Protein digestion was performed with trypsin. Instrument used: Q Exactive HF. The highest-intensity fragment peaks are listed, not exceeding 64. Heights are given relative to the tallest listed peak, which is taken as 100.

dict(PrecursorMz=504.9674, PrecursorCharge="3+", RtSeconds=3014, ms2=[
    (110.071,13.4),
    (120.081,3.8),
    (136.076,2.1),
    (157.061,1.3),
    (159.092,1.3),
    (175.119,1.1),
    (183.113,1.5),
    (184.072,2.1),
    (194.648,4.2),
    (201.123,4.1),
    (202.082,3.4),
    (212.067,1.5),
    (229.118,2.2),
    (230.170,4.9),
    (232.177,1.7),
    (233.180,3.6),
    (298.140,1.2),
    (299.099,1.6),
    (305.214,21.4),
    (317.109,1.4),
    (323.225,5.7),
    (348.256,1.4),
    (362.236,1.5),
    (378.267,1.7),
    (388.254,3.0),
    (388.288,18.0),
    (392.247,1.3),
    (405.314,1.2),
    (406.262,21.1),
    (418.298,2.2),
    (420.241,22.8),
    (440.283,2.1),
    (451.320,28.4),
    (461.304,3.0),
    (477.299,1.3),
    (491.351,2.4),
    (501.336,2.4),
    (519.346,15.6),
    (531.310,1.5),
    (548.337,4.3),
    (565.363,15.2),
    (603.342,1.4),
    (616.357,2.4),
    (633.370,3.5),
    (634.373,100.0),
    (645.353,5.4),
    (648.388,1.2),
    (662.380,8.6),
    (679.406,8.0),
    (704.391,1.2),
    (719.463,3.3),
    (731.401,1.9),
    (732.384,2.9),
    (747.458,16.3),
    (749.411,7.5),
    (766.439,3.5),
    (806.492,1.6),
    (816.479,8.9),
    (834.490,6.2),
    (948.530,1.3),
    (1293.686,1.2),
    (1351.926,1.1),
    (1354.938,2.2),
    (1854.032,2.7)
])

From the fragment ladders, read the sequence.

Precursor m/z 504.9674 at 3+ works out to 1511.880 Da neutral mass.

y ions in order from the C-terminus, measured from water plus a proton (19.018):
y1 451.320: +432.302 = K(+304.21)
y2 565.363: +114.043 = N
y3 679.406: +114.043 = N
y4 766.439: +87.033 = S
From: last y ion; to: whole peptide (MH+); difference: 746.45 = a gap, not read here

The b series is read from the N-terminus and starts from a proton (1.007):
b1 406.262: +405.255 = T with the terminal +304.21
b2 519.346: +113.084 = L/I
b3 634.373: +115.027 = D
b4 747.458: +113.085 = L/I
b5 834.490: +87.032 = S
b6 948.530: +114.040 = N
Step from the last b ion to MH+ less water: 546.35 = a gap, perhaps K(+304.21) + N

Matched to [+304.2071]-TIDLSNNK[+304.2071], 1511.880 Da calc. The steps do not tell L from I, so the letters chosen there are not shown by the ladders.

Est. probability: 99%
Matched peaks:
* 183.113 = int(LS-H2O)
* 184.072 = int(SN-H2O)
* 201.123 = int(LS)
* 202.082 = int(SN)
* 229.118 = int(ID)
* 305.214 = intact tag
* 378.267 = a1
* 406.262 = b1
* 451.320 = y1
* 491.351 = a2
* 501.336 = b2-H2O
* 519.346 = b2
* 548.337 = y2-NH3
* 565.363 = y2
* 616.357 = b3-H2O
* 634.373 = b3
* 662.380 = y3-NH3
* 679.406 = y3
* 719.463 = a4
* 747.458 = b4
* 749.411 = y4-NH3
* 766.439 = y4
* 806.492 = a5
* 816.479 = b5-H2O
* 834.490 = b5
* 948.530 = b6